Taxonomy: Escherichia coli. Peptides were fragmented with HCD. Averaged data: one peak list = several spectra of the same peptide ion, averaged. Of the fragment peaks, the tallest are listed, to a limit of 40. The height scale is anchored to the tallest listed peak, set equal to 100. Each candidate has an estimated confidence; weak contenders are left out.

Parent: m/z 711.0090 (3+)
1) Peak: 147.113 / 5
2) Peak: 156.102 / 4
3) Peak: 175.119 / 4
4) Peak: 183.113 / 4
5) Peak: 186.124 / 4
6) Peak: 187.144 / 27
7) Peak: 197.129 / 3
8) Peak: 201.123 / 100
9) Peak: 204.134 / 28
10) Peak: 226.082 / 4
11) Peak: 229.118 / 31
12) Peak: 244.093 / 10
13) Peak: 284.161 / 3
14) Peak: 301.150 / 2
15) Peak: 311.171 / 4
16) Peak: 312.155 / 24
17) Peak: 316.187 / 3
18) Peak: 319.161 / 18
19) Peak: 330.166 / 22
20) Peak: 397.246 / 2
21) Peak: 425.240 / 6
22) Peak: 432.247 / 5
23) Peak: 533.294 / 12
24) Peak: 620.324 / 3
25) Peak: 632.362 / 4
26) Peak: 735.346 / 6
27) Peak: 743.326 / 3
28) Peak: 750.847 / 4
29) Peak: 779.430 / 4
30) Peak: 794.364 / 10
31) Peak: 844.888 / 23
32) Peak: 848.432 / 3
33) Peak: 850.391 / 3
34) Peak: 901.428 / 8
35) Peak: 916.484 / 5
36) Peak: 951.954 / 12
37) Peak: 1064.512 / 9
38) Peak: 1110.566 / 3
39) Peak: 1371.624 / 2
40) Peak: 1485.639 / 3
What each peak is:
y1: 147.113
y2-H2O: 186.124
a2: 201.123
y2: 204.134
b2: 229.118
y3-H2O: 301.150
b3-H2O: 312.155
int(TLT): 316.187
y3: 319.161
b3: 330.166
b4-H2O: 425.240
y4: 432.247
y5: 533.294
y6: 632.362
y12++: 750.847
y7: 779.430
y13++: 794.364
y14++: 844.888
b14++: 850.391
y15++: 901.428
y8: 916.484
y16++: 951.954
y9: 1110.566
Peptide matches:
1. DITLTSTC(+57.02)EH(+57.02)HFVTIDGK - 90%
Molecular formula: C91H143N25O32S; Calculated monoisotopic mass: 2130.0052 Da; Order not shown by the fragments: D1-I2, T7-E9